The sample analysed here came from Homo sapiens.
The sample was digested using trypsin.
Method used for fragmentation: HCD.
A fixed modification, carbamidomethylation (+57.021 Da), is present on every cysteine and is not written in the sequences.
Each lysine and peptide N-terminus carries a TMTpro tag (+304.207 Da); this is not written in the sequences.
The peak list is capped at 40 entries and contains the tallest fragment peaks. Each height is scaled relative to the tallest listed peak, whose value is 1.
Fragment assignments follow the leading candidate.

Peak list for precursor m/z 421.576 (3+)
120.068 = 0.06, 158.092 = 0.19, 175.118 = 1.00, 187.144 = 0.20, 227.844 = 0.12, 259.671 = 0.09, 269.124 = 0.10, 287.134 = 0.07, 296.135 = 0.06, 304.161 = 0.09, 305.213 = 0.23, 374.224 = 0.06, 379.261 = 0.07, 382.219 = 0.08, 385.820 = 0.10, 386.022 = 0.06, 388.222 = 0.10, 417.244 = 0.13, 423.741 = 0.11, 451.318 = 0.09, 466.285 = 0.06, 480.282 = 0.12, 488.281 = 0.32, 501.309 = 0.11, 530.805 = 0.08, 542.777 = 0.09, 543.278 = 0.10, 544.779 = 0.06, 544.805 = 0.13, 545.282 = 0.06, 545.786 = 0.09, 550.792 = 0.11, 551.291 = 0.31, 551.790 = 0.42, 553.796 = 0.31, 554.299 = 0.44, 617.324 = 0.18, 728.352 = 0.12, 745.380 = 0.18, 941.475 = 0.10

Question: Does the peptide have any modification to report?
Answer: No, none to report.

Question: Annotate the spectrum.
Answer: 175.118 y1 +R, 304.161 y2 +E, 417.244 y3 +L, 488.281 y4 +A, 617.324 y5 +E, 745.380 y6 +Q, 259.671 b2 2+ +GR, 388.222 b4 2+ +QE, 423.741 b5 2+ +A, 480.282 b6 2+ +L, 544.805 b7 2+ +E, 158.092 y1-NH3, 287.134 y2-NH3, 728.352 y6-NH3, 501.309 b2-NH3, 305.213 whole tag

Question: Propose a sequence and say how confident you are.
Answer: GRQEALER, very strong, 99%

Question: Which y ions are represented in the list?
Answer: y1, y2, y3, y4, y5 and y6.

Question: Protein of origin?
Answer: DNA polymerase alpha catalytic subunit (POLA1, P09884), residues 30 to 37.

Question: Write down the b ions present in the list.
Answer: b2, b4, b5, b6 and b7.